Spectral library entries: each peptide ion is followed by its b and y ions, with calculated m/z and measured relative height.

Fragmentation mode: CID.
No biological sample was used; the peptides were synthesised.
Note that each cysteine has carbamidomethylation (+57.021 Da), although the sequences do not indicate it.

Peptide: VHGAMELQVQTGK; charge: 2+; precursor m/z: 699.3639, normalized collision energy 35
204.134 [1] y2
237.135 [30] b2
294.156 [10] b3
305.182 [7] y3
313.142 [1] b6 2+
365.193 [7] b4
369.684 [1] b7 2+
387.229 [1] y7 2+
433.241 [8] y4
483.247 [2] b9 2+
496.234 [11] b5
517.271 [1] y9 2+
532.309 [11] y5
547.277 [4] b10 2+
581.300 [3] y11 2+
597.800 [3] b11 2+
625.276 [15] b6
626.311 [7] b12 2+
649.830 [57] y12 2+
660.367 [12] y6
738.360 [10] b7
773.452 [16] y7
866.419 [13] b8
902.494 [17] y8
965.487 [16] b9
1033.535 [21] y9
1093.546 [14] b10
1104.572 [9] y10
1161.593 [100] y11
1194.594 [5] b11
1251.615 [2] b12
1298.652 [1] y12

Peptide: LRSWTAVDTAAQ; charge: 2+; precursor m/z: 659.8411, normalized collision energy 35
218.114 [19] y2
270.192 [8] b2
289.151 [7] y3
357.224 [2] b3
358.198 [1] b6 2+
390.198 [8] y4
407.732 [1] b7 2+
465.246 [1] b8 2+
505.225 [40] y5
515.769 [4] b9 2+
543.304 [11] b4
551.288 [10] b10 2+
586.807 [23] b11 2+
603.299 [1] y11 2+
604.294 [13] y6
644.352 [12] b5
675.331 [6] y7
715.389 [21] b6
776.378 [6] y8
814.457 [100] b7
929.484 [20] b8
962.458 [1] y9
1030.532 [17] b9
1049.490 [4] y10
1101.569 [59] b10
1172.606 [88] b11
1205.591 [1] y11

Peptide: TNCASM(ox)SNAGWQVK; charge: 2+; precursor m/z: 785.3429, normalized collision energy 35
246.181 [9] y2
374.240 [30] y3
376.129 [10] b3
445.230 [1] y8 2+
447.166 [9] b4
518.748 [1] y9 2+
534.198 [4] b5
560.319 [22] y4
562.264 [3] y10 2+
597.782 [1] y11 2+
617.341 [64] y5
677.798 [100] y12 2+
681.233 [8] b6
688.378 [36] y6
734.819 [8] y13 2+
768.265 [28] b7
802.421 [25] y7
882.308 [8] b8
889.453 [58] y8
953.345 [18] b9
1010.367 [5] b10
1036.488 [29] y9
1123.520 [73] y10
1194.557 [42] y11
1196.446 [20] b11
1324.505 [10] b12
1354.588 [11] y12
1423.573 [19] b13
1468.631 [1] y13

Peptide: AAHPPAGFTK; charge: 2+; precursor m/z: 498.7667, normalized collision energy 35
143.081 [1] b2
147.113 [1] y1
248.160 [1] y2
262.147 [16] y5 2+
280.140 [38] b3
359.200 [8] y7 2+
375.190 [1] b8 2+
377.193 [1] b4
395.229 [1] y3
425.714 [1] b9 2+
427.730 [67] y8 2+
452.250 [1] y4
463.248 [3] y9 2+
474.246 [1] b5
523.287 [1] y5
545.283 [1] b6
602.305 [1] b7
620.340 [5] y6
717.393 [100] y7
749.373 [2] b8
850.421 [2] b9
854.452 [1] y8
925.489 [1] y9

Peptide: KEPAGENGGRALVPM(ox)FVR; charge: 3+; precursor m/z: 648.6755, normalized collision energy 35
242.132 [1] b5 2+
258.145 [2] b2
274.187 [1] y2
333.176 [2] y5 2+
355.198 [1] b3
382.710 [1] y6 2+
392.185 [1] b8 2+
421.256 [1] y3
426.235 [1] b4
474.770 [1] y8 2+
483.256 [1] b5
498.746 [1] b10 2+
534.265 [1] b11 2+
568.291 [1] y4
581.332 [1] y10 2+
609.842 [2] y11 2+
612.299 [2] b6
665.344 [5] y5
666.864 [4] y12 2+
688.868 [1] b14 2+
726.342 [1] b7
731.385 [2] y13 2+
759.896 [6] y14 2+
762.385 [1] b15 2+
764.412 [1] y6
783.363 [1] b8
795.414 [4] y15 2+
835.920 [3] b16 2+
840.385 [1] b9
843.941 [100] y16 2+
877.496 [3] y7
885.454 [2] b17 2+
908.462 [19] y17 2+
948.534 [1] y8
996.486 [1] b10
1067.523 [1] b11
1104.635 [1] y9
1161.656 [1] y10
1279.675 [1] b13
1523.763 [1] b15

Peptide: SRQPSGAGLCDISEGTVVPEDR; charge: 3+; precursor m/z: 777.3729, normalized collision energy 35
235.130 [1] b4 2+
244.140 [1] b2
258.624 [1] y4 2+
290.146 [3] y2
307.156 [1] b6 2+
308.158 [1] y5 2+
371.186 [1] b8 2+
372.199 [3] b3
408.217 [1] y7 2+
419.188 [1] y3
469.252 [2] b4
501.249 [3] y9 2+
507.743 [2] b10 2+
516.241 [88] y4
556.284 [3] b5
565.256 [6] b11 2+
601.307 [3] y11 2+
613.305 [10] b6
615.310 [57] y5
621.798 [13] b12 2+
658.820 [2] y12 2+
665.314 [9] b13 2+
684.342 [5] b7
714.378 [18] y6
729.836 [24] b14 2+
738.835 [3] y13 2+
741.364 [7] b8
758.346 [16] b15 2+
795.377 [1] y14 2+
808.870 [14] b16 2+
815.426 [10] y7
823.888 [2] y15 2+
854.448 [10] b9
858.404 [48] b17 2+
859.407 [15] y16 2+
872.447 [18] y8
907.939 [100] b18 2+
931.433 [1] y18 2+
956.465 [1] b19 2+
979.960 [2] y19 2+
1001.490 [5] y9
1014.479 [2] b10
1020.986 [3] b20 2+
1088.522 [10] y10
1129.505 [2] b11
1201.606 [1] y11
1242.590 [3] b12
1316.633 [1] y12
1329.622 [2] b13
1458.664 [1] b14
1476.663 [1] y13
1616.733 [1] b16
1814.870 [1] b18

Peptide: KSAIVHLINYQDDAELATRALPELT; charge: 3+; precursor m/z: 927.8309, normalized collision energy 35
287.171 [1] b3
362.192 [1] y3
375.237 [1] b7 2+
400.237 [1] y7 2+
400.255 [1] b4
431.779 [1] b8 2+
459.245 [100] y4
486.280 [1] y9 2+
488.801 [1] b9 2+
499.324 [1] b5
542.822 [1] y10 2+
572.329 [7] y5
607.343 [1] y11 2+
634.362 [1] b11 2+
636.383 [1] b6
643.366 [2] y6
691.875 [1] b12 2+
700.375 [1] y13 2+
749.388 [4] b13 2+
749.467 [4] b7
757.888 [1] y14 2+
784.907 [3] b14 2+
799.467 [3] y7
821.918 [1] y15 2+
849.428 [3] b15 2+
862.551 [3] b8
900.515 [6] y8
903.449 [2] y16 2+
905.970 [12] b16 2+
941.489 [8] b17 2+
960.471 [1] y17 2+
971.552 [5] y9
976.594 [1] b9
992.013 [6] b18 2+
1017.013 [1] y18 2+
1073.555 [1] y19 2+
1084.636 [3] y10
1139.657 [1] b10
1142.084 [1] y20 2+
1191.619 [1] y21 2+
1213.679 [1] y11
1248.161 [1] y22 2+
1267.716 [1] b11
1283.679 [1] y23 2+
1284.716 [1] y12
1327.195 [1] y24 2+
1382.743 [1] b12
1399.743 [1] y13
1497.770 [1] b13
1514.770 [1] y14
1568.807 [1] b14
1642.828 [1] y15
1697.849 [1] b15
1805.892 [1] y16
1810.933 [1] b16
1983.018 [1] b18

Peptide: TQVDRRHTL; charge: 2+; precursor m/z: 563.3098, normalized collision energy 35
230.114 [6] b2
233.150 [1] y2
329.182 [1] b3
341.709 [100] y5 2+
370.208 [6] y3
378.709 [3] b6 2+
399.222 [1] y6 2+
444.209 [8] b4
447.239 [8] b7 2+
448.757 [3] y7 2+
497.762 [10] b8 2+
526.310 [3] y4
600.310 [1] b5
682.411 [16] y5
756.411 [6] b6
797.438 [1] y6
896.506 [1] y7